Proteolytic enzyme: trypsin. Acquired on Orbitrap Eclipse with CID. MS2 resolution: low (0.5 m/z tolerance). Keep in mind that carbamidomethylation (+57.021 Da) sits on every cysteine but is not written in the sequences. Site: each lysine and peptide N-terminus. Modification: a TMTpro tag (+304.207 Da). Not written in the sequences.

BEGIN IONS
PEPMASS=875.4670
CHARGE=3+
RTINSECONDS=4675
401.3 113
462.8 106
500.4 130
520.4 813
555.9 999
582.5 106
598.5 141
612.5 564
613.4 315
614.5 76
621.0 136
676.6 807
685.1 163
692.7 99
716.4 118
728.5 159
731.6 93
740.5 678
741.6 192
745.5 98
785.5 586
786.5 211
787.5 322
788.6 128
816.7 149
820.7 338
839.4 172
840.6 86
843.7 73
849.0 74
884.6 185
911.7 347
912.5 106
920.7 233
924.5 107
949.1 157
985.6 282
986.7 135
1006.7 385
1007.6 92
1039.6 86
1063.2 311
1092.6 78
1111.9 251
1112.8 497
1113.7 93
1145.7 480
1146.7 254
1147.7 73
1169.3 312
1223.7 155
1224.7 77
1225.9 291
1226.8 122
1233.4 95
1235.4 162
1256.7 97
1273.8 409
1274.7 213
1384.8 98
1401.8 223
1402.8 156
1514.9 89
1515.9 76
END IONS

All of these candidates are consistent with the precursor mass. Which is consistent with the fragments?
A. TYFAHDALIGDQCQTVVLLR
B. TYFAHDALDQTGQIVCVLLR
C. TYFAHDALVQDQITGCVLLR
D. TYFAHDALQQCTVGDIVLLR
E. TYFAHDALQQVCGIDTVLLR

Option D: TYFAHDALQQCTVGDIVLLR.

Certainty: 0.99
Fragment assignments: 401.3 -> y3 | 462.8 -> b5^2+ | 500.4 -> y4 | 520.4 -> b6^2+ | 555.9 -> b7^2+ | 612.5 -> b8^2+ | 613.4 -> y5 | 614.5 -> y5 isotope | 676.6 -> b9^2+ | 716.4 -> b3 | 728.5 -> y6 | 731.6 -> b10-18^2+ | 740.5 -> b10^2+ | 785.5 -> y7 | 786.5 -> y7 isotope | 787.5 -> b4 | 788.6 -> b4 isotope | 820.7 -> b11^2+ | 884.6 -> y8 | 911.7 -> b13-18^2+ | 920.7 -> b13^2+ | 924.5 -> b5 | 949.1 -> b14^2+ | 985.6 -> y9 | 986.7 -> y9 isotope | 1006.7 -> b15^2+ | 1039.6 -> b6 | 1063.2 -> b16^2+ | 1092.6 -> b7-18 | 1112.8 -> b17^2+ | 1145.7 -> y10 | 1146.7 -> y10 isotope | 1169.3 -> b18^2+ | 1223.7 -> b8 | 1224.7 -> b8 isotope | 1225.9 -> b19^2+ | 1256.7 -> y11-17 | 1273.8 -> y11 | 1274.7 -> y11 isotope | 1384.8 -> y12-17 | 1401.8 -> y12 | 1402.8 -> y12 isotope | 1514.9 -> y13 | 1515.9 -> y13 isotope